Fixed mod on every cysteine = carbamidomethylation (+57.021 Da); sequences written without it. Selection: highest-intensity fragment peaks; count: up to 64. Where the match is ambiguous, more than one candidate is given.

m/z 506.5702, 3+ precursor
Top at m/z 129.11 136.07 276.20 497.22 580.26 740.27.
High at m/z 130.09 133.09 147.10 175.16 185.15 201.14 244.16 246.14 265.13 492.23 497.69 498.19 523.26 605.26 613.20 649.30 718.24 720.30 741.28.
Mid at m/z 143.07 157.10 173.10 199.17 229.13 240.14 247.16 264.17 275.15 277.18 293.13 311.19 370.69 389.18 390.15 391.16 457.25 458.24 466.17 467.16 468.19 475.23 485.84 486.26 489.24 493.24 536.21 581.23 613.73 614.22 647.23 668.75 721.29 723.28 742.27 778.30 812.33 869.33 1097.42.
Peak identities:
147.10: y(1)+ +K
246.14: y(2)+ +V
466.17: y(4)+ +GY
523.26: y(5)+ +G
580.26: y(6)+ +G
740.27: y(7)+ +C
370.69: y(7)++
869.33: y(8)+ +E
492.23: y(9)++ +I
1097.42: y(10)+ +D
613.20: y(11)++ +K
293.13: b(2)+ +YE
536.21: b(4)+ +KD
649.30: b(5)+ +I
778.30: b(6)+ +E
390.15: b(6)++
129.11: y(1)-H2O+
229.13: y(2)-NH3+
723.28: y(7)-NH3+
489.24: b(8)-H2O++
265.13: a(2)+
136.07: imm(Y)
581.23: y(6)+ iso1
741.28: y(7)+ iso1
Putative peptide: YEKDIECGGGYVK
Probability: 99%
Modified residues: only the fixed ones
Elemental formula: C66H100N16O23S
Monoisotopic mass: 1516.6868 Da
Precursor mass error: +1.3 ppm
Backbone bonds with an ion: 10 of 12

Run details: The sample was digested using trypsin. Note that the instrument was Orbitrap Fusion. The fragment scans are low resolution (about ±0.5 m/z).